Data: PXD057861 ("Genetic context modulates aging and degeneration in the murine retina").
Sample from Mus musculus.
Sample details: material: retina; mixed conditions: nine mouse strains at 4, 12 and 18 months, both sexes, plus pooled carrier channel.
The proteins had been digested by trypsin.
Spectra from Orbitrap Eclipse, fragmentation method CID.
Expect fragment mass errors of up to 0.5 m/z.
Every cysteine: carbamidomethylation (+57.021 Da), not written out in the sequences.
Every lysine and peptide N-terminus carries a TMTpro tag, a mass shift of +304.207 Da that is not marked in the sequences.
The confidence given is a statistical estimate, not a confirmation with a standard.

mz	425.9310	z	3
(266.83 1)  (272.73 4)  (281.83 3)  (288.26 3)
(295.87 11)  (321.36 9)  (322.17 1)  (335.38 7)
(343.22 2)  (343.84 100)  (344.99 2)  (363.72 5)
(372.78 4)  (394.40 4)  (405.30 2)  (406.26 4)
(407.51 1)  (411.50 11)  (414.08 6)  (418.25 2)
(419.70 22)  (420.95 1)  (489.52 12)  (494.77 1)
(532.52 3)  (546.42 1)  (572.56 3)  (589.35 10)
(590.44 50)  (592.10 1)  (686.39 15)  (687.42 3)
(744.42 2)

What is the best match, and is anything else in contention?
LATPGLMIR 99%

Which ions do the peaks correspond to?
- 288.26: y2
- 343.84: y6^2+
- 363.72: b5-H2O^2+
- 372.78: b5^2+
- 394.40: y7^2+
- 418.25: b1
- 489.52: b2
- 532.52: y4
- 589.35: y5
- 590.44: b3
- 686.39: y6
- 744.42: b5

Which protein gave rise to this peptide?
Sodium/potassium-transporting ATPase subunit beta-2 (Atp1b2, P14231), residues 77 to 85.